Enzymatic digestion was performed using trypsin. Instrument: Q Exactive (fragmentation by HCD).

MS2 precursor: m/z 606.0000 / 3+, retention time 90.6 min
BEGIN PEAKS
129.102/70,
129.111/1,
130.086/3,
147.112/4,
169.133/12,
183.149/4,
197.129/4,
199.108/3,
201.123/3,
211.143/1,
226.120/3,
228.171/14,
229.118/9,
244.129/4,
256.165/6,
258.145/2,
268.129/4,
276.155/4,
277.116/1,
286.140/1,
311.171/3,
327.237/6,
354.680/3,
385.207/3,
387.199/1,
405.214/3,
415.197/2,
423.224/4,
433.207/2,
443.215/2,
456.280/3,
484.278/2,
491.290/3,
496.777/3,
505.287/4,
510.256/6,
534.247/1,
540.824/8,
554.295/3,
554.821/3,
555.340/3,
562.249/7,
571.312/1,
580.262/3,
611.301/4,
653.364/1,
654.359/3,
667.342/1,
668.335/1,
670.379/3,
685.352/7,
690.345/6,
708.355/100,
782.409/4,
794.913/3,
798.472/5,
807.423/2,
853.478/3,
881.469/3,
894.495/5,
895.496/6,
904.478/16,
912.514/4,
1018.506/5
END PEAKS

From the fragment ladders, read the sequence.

Taking the precursor at m/z 606.0000 with its charge of 3+, we get a neutral mass of 1814.978 Da.

y ladder, read from the C-terminal end, beginning with water plus a proton (19.018):
y1 147.112: +128.094 = K
y2 276.155: +129.043 = E
y3 423.224: +147.069 = F
y4 510.256: +87.032 = S
y5 611.301: +101.045 = T
y6 708.355: +97.054 = P
y7 807.423: +99.068 = V
y8 904.478: +97.055 = P
Remainder from the last y ion to MH+: 911.51 = residues left unassigned

b series, N-terminal end first, starting from the mass of a proton (1.007):
b2 228.171: +227.164 = a gap (could be K + V, in either order)
b3 327.237: +99.066 = V
b4 456.280: +129.043 = E
b6 670.379: +214.099 = a gap (could be D + V, in either order)
b7 798.472: +128.093 = K
b8 912.514: +114.042 = N

What the steps support is [227.164 Da]VE[214.099 Da]KNPVPTSFEK; they leave the rest open.

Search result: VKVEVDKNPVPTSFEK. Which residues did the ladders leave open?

227.164: VK, 227.163 by calculation
214.099: VD, 214.095 by calculation
Calculated mass 1814.978 Da; observed 1814.978 Da.

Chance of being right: 99%
Peaks accounted for: y6 at 708.355, y1-H2O at 129.102, y8 at 904.478, b2 at 228.171, internal PV-CO at 169.133, internal VE at 229.118, internal PTSFE at 562.249, y6-H2O at 690.345, b8-NH3 at 895.496, b3 at 327.237, y4 at 510.256, b8-H2O at 894.495, b7 at 798.472, internal PTS-H2O at 268.129, b9(2+) at 505.287, y3 at 423.224, y5 at 611.301, b8 at 912.514, y2 at 276.155, internal DK at 244.129, y1 at 147.112, internal PV at 197.129, y6(2+) at 354.680, b4 at 456.280, b6 at 670.379, y14(2+) at 794.913, b9-NH3(2+) at 496.777, internal VPTS at 385.207, y3-H2O at 405.214, y1-NH3 at 130.086, b10(2+) at 554.821, internal PT at 199.108, internal VE-CO at 201.123, internal NPV at 311.171, internal PTSF at 433.207, y2-H2O at 258.145, y7 at 807.423, internal VEVD at 443.215, internal PTS at 286.140, internal FE at 277.116, b2-NH3 at 211.143